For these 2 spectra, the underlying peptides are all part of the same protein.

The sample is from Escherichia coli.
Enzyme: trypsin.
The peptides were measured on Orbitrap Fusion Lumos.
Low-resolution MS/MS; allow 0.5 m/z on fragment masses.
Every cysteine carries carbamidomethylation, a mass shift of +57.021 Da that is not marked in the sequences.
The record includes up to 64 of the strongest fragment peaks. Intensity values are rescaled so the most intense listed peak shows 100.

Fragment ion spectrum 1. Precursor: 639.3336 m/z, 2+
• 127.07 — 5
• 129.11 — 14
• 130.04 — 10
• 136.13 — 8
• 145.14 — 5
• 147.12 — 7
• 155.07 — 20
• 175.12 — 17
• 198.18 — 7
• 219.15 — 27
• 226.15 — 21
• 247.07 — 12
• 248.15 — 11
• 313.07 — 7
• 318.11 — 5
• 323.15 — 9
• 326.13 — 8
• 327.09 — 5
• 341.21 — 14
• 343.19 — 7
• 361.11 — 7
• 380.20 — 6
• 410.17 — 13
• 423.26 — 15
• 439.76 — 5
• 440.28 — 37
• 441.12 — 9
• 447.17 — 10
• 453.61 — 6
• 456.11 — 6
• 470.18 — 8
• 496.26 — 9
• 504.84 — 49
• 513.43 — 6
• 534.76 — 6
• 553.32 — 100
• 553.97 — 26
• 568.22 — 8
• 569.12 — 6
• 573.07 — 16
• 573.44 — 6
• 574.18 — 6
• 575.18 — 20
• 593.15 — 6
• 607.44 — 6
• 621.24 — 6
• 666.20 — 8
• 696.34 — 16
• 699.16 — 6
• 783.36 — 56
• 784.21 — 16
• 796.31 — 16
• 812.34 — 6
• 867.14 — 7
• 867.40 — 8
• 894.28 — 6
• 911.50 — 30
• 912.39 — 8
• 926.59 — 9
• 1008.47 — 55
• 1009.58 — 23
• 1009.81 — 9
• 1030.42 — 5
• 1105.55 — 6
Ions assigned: a2 at 145.14, b2-H2O at 155.07, y1 at 175.12, y3-NH3 at 326.13, y3 at 343.19, y4-NH3 at 423.26, y4 at 440.28, y4 isotope at 441.12, y9-H2O^2+ at 447.17, y10^2+ at 504.84, y11^2+ at 553.32, y5 at 568.22, b7-H2O at 621.24, y7 at 696.34, y8 at 783.36, y8 isotope at 784.21, y9 at 911.50, y9 isotope at 912.39, y10 at 1008.47, y10 isotope at 1009.58, y11 at 1105.55
Proposed peptide: ATPPQSGAQPPAR - 99%

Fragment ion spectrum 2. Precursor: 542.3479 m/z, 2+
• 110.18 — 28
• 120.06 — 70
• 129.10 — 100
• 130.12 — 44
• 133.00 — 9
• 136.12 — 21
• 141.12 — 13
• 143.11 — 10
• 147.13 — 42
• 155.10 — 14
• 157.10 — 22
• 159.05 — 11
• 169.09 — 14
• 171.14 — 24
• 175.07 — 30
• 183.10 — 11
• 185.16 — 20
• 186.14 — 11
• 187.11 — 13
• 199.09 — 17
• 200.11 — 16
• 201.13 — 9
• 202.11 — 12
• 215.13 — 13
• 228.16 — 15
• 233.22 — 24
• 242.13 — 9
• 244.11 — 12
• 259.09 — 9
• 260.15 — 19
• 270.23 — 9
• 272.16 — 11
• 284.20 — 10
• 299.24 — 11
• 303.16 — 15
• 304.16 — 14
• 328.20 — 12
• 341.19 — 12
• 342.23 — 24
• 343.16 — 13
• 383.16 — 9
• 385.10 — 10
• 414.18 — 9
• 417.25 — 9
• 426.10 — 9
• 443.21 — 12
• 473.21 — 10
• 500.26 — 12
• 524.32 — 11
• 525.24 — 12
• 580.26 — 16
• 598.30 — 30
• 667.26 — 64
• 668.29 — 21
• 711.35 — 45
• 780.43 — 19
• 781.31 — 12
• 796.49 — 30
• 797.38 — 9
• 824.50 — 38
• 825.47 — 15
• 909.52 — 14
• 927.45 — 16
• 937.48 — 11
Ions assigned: y1-H2O at 129.10, y1 at 147.13, a2 at 157.10, b2 at 185.16, y2-H2O at 242.13, y2 at 260.15, b3 at 341.19, b5-H2O at 580.26, b5 at 598.30, b6 at 711.35, b7 at 824.50, b7 isotope at 825.47, b8 at 937.48
Proposed peptide: ALRQELLLK - 99%

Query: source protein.
Cell shape-determining protein MreC (mreC, P16926).

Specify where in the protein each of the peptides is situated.
ALRQELLLK (79-87), ATPPQSGAQPPAR (350-362).

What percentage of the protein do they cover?
The peptides include 22 of the 367 residues of the protein (6%).